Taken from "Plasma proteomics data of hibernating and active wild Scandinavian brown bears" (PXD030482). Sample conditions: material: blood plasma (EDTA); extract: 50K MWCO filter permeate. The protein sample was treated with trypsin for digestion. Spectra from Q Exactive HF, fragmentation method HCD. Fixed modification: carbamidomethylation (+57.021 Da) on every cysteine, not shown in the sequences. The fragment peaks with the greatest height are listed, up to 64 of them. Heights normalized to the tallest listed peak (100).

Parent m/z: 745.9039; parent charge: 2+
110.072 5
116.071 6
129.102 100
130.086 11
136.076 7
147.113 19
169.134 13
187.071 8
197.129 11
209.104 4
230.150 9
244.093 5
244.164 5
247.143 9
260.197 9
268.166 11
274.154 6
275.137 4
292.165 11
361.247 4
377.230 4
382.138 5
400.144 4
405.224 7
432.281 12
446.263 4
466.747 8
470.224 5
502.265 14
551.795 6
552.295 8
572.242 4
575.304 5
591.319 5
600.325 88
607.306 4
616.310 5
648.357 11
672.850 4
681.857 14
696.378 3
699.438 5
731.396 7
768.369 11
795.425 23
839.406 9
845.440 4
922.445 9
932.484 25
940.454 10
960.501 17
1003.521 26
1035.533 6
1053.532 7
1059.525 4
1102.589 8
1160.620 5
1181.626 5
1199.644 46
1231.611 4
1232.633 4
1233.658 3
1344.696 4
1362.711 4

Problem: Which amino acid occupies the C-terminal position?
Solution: K = lysine.

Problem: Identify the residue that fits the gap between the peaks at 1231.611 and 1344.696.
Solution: The spacing of 113.085 matches leucine or isoleucine (L/I), whose residue mass is 113.084.

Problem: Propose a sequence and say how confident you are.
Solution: KYPVAHFTDATLK
Reliability: firm

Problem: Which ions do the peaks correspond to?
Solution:
- 110.072: H immonium
- 129.102: y1-H2O
- 130.086: y1-NH3
- 136.076: Y immonium
- 147.113: y1
- 169.134: int PV-CO
- 187.071: int DA
- 197.129: int PV
- 209.104: int AH
- 260.197: y2
- 268.166: int PVA
- 274.154: b2-H2O
- 275.137: b2-NH3
- 292.165: b2
- 361.247: y3
- 405.224: int PVAH
- 432.281: y4
- 466.747: y8++
- 502.265: y9++
- 551.795: y10++
- 552.295: int PVAHF
- 591.319: y11-H2O++
- 600.325: y11++
- 607.306: b11-H2O++
- 616.310: b11++
- 648.357: y6
- 672.850: b12++
- 681.857: y12++
- 696.378: b6
- 795.425: y7
- 932.484: y8
- 1003.521: y9
- 1059.525: b9
- 1102.589: y10
- 1181.626: y11-H2O
- 1199.644: y11
- 1231.611: b11
- 1344.696: b12
- 1362.711: y12

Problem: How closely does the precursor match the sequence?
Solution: The m/z should be 745.9037 in theory, so the error is +0.2 ppm.

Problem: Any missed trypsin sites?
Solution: 1 missed, following K1.